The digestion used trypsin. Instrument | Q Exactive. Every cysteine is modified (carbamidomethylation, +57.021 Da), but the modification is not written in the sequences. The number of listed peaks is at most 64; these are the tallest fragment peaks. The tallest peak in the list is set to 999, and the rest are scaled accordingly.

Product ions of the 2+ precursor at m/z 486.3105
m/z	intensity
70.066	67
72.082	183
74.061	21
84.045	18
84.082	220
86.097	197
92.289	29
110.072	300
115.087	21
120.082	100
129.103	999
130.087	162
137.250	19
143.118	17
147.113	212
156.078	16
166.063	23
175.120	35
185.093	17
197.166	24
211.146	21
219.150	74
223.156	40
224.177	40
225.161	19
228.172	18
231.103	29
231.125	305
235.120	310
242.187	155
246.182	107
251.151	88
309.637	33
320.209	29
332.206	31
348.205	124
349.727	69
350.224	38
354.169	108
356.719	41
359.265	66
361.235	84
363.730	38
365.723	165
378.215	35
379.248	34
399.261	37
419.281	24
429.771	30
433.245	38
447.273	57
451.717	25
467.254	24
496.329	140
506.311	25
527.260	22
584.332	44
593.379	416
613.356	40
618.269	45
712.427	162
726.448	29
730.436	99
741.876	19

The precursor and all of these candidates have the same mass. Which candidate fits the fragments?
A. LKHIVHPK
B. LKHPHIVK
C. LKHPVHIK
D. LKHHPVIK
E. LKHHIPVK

LKHPHIVK, labeled B.

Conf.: secure, 99%
Interpreted peaks:
| m/z | ion |
|---|---|
| 147.113 | y1 +K |
| 246.182 | y2 +V |
| 359.265 | y3 +I |
| 496.329 | y4 +H |
| 593.379 | y5 +P |
| 730.436 | y6 +H |
| 365.723 | y6^2 |
| 429.771 | y7^2 +K |
| 242.187 | b2 +LK |
| 379.248 | b3 +H |
| 613.356 | b5 +PH |
| 726.448 | b6 +I |
| 363.730 | b6^2 |
| 129.103 | y1-H2O |
| 130.087 | y1-NH3 |
| 228.172 | y2-H2O |
| 224.177 | b2-H2O |
| 225.161 | b2-NH3 |
| 361.235 | b3-H2O |
| 223.156 | internal-HI-CO |
| 235.120 | internal-HP |
| 251.151 | internal-HI |
| 348.205 | internal-PHI |
| 447.273 | internal-PHIV |
| 70.066 | imm P |
| 72.082 | imm V |
| 84.082 | imm K-NH3 |
| 86.097 | imm L/I |
| 110.072 | imm H |